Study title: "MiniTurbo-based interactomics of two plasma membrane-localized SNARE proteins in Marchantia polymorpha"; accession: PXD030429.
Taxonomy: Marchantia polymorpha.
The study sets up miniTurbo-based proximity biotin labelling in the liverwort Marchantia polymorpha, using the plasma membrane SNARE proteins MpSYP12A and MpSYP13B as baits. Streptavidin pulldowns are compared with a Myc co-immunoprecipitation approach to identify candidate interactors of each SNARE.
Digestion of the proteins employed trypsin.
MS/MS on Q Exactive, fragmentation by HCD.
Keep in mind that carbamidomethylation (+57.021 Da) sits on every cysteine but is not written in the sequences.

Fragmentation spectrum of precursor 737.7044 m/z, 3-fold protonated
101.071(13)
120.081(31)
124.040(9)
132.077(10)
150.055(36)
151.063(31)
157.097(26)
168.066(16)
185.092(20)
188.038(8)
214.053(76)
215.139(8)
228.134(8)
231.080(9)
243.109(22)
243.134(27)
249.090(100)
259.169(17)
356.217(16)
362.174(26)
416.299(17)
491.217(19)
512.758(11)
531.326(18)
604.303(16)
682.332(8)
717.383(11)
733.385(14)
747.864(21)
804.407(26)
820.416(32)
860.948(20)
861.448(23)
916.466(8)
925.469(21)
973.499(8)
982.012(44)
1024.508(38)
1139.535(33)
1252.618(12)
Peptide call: TM[Oxidation]LELLNQLDGFSSDDRIK
Certainty: 99%
Elemental formula: C94H155N25O34S | Calculated mass: 2210.0889 Da | Mass error: +1.1 ppm | Cleavages seen: 12 of 18 | Source protein: AAA+ ATPase domain-containing protein (AXG93_862s1010, A0A176WJA4)
Marked peaks:
imm Q: 101.071
imm F: 120.081
b2-CH4SO: 185.092
internal-LE-CO: 215.139
internal-LN: 228.134
b2-H2O: 231.080
internal-NQ: 243.109
internal-LE: 243.134
b2: 249.090
internal-LEL: 356.217
b3: 362.174
y3: 416.299
b4: 491.217
y9 2+: 512.758
y4: 531.326
b5: 604.303
y12-NH3 2+: 682.332
b6: 717.383
y6: 733.385
y13 2+: 747.864
y14 2+: 804.407
y7: 820.416
y15 2+: 860.948
y15 2+ isotope: 861.448
y16-H2O 2+: 916.466
y16 2+: 925.469
y17-NH3 2+: 973.499
y17 2+: 982.012
y9: 1024.508
y10: 1139.535
y11: 1252.618